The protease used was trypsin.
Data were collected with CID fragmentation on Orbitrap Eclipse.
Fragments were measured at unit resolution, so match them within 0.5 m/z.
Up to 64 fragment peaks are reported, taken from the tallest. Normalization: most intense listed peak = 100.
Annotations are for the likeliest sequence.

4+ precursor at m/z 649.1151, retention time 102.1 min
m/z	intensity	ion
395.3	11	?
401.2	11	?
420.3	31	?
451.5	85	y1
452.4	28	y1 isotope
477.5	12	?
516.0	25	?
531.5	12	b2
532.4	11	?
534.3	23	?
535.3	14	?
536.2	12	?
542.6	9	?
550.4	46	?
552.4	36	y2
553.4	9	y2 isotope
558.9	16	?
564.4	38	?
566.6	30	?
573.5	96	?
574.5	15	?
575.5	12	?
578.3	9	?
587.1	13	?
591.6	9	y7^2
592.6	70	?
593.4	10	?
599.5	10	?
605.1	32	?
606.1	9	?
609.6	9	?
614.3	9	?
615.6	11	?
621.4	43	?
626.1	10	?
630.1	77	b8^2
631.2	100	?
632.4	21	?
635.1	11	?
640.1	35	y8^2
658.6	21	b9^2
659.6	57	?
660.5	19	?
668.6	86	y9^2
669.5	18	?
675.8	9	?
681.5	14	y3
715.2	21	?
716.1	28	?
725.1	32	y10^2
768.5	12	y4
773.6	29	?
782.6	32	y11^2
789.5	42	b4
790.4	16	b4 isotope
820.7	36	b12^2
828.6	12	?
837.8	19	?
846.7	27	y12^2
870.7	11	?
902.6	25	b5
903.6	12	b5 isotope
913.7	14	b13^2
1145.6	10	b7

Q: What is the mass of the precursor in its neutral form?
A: The m/z less the proton mass (1.00728), all multiplied by 4, is 2592.431 Da.

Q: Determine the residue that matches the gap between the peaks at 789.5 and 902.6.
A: With a residue mass of 113.1, leucine or isoleucine (L/I) matches the gap of 113.1.

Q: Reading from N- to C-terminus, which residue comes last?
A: Lysine, K.

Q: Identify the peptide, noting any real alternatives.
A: (+304.21)-IIEELQDLGPQVWSETK(+304.21), probability 99%